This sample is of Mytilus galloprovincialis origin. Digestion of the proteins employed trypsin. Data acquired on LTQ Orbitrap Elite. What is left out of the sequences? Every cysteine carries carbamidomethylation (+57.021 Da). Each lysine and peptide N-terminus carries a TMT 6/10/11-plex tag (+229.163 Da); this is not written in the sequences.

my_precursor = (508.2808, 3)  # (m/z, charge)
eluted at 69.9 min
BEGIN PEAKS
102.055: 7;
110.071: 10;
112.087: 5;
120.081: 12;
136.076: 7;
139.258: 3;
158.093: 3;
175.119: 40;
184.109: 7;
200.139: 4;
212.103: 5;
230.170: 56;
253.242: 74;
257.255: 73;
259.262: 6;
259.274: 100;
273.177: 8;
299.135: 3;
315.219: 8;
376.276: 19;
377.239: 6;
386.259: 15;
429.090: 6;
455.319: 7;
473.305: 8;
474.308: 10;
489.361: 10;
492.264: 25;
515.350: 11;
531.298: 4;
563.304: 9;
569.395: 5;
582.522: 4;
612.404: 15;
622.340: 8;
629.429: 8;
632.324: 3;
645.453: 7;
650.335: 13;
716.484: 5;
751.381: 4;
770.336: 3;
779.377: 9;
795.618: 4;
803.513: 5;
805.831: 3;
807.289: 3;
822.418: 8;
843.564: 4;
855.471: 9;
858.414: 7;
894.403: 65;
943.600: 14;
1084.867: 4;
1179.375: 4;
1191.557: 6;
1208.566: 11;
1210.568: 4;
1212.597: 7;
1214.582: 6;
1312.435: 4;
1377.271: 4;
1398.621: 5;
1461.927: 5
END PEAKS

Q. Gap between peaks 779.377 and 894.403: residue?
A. Observed difference: 115.026. Matching residue: aspartate (D). Residue mass: 115.027.

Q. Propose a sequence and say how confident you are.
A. {"FDASEDPKR": "high, 99%"}

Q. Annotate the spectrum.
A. 102.06 = imm(E), 112.09 = imm(R-NH3), 120.08 = imm(F), 158.09 = y_1-NH3, 175.12 = y_1, 230.17 = cleaved tag, 315.22 = y_3++, 377.24 = b_1, 492.26 = b_2, 515.35 = y_2-NH3, 563.30 = b_3, 612.40 = y_3-NH3, 622.34 = a_4, 629.43 = y_3, 632.32 = b_4-H2O, 650.34 = b_4, 751.38 = a_5, 779.38 = b_5, 894.40 = b_6

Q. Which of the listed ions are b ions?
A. b1, b2, b3, b4, b5 and b6.

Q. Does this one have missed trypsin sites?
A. Yes: after K8 (1 in all).

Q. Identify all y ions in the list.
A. y1 and y3.